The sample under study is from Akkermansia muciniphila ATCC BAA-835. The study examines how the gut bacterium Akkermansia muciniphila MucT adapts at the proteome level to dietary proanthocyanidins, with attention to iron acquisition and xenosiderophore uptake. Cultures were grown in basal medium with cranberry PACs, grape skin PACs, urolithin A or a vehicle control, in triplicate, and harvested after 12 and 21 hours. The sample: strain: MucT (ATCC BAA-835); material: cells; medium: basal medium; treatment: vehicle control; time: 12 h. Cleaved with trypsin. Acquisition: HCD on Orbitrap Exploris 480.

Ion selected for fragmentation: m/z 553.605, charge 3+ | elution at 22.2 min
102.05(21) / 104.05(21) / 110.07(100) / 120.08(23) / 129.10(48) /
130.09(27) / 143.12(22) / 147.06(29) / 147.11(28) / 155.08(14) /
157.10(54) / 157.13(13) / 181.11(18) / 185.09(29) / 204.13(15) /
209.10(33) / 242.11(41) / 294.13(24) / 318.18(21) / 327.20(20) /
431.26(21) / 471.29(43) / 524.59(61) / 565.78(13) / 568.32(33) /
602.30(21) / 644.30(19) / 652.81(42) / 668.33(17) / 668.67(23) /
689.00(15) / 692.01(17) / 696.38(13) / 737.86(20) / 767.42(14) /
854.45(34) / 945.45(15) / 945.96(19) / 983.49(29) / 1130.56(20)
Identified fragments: imm(E) 102.05, imm(H) 110.07, imm(F) 120.08, y1-H2O 129.10, y1-NH3 130.09, y1 147.11, int PG 155.08, a2 157.10, b2 185.09, y2 204.13, b3 242.11, y3 318.18, y4 431.26, y14³⁺ 524.59, y10²⁺ 565.78, y5 568.32, y11-NH3²⁺ 644.30, y11²⁺ 652.81, y6 696.38, y13²⁺ 737.86, y7 767.42, y8 854.45, y9 983.49, y10 1130.56
Suggested sequence: SPGIC(+71.04)FESAQHLNGK [fairly high]
Monoisotopic mass: 1657.7882 Da
Bonds covered: 14 of 14
Protein match: DNA-directed RNA polymerase subunit beta (rpoB, B2UQY2)
Location: 139-153
Precursor neutral mass: 1657.793 Da